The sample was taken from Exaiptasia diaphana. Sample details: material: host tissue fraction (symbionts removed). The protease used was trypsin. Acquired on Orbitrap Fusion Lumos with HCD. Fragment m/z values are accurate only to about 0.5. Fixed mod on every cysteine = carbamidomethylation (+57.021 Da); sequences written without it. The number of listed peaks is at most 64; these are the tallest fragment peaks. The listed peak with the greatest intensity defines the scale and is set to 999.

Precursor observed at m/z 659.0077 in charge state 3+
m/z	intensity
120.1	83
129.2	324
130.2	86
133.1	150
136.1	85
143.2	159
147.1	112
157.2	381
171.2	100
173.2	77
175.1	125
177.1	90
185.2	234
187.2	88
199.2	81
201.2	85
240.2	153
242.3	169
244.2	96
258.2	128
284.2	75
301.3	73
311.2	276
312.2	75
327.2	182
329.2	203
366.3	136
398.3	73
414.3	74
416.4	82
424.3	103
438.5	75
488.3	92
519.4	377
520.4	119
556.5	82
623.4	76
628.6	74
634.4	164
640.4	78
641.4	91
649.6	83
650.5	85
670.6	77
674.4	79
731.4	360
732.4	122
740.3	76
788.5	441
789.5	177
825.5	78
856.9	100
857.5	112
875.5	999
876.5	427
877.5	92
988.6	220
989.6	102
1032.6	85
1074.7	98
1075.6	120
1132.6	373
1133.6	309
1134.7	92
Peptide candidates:
1. QLSSPDETEKQFVLTPR (prob. 0.99)
PTMs: none
Calculated monoisotopic mass: 1974.0058 Da
Share of listed intensity explained: 20%
Bonds covered: 7 of 16
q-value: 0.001
Source protein: MADS-box domain-containing protein (A0A913X451)
Residues: 95-111
Measured neutral mass: 1974.001 Da
What each peak is: 120.1 (imm. F), 157.2 (y1-H2O), 175.1 (y1), 187.2 (y3^2), 242.3 (b2), 301.3 (a3), 311.2 (b3-H2O), 329.2 (b3), 398.3 (b4-H2O), 488.3 (y12^3), 674.4 (y11^2), 740.3 (b7-NH3), 988.6 (y8), 989.6 (y8 iso1)